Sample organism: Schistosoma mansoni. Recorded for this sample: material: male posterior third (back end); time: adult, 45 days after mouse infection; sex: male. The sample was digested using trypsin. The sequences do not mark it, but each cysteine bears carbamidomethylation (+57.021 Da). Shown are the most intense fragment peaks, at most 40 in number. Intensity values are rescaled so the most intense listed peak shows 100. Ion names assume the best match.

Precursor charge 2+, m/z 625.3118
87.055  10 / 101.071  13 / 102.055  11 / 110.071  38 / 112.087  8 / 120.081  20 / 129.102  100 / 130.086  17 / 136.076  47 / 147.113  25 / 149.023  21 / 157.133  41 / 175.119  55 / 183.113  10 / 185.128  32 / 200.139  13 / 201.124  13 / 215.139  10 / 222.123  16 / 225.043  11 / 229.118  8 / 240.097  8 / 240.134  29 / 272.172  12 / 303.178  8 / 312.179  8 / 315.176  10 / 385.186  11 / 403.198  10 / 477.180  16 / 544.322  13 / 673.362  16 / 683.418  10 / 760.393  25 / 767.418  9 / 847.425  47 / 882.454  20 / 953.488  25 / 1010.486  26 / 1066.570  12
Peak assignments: 101.071 is imm(Q); 102.055 is imm(E); 112.087 is imm(R-NH3); 136.076 is imm(Y); 175.119 is y1; 222.123 is b2-H2O; 240.134 is b2; 303.178 is y2; 385.186 is b3-H2O; 403.198 is b3; 544.322 is y4; 673.362 is y5; 760.393 is y6; 847.425 is y7; 1010.486 is y8
First choice: (pyro)-QKYSSEQLQR 99%
Modified residues: cyclisation to pyroglutamate on the N-terminus
Elemental formula: C53H84N16O19
Monoisotopic mass: 1248.6099 Da
Precursor error: -0.7 ppm
Bonds covered: 7 of 9
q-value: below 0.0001
Neutral mass: 1248.609 Da
Order not fixed by the main ion series: Q1-K2, Q7-L8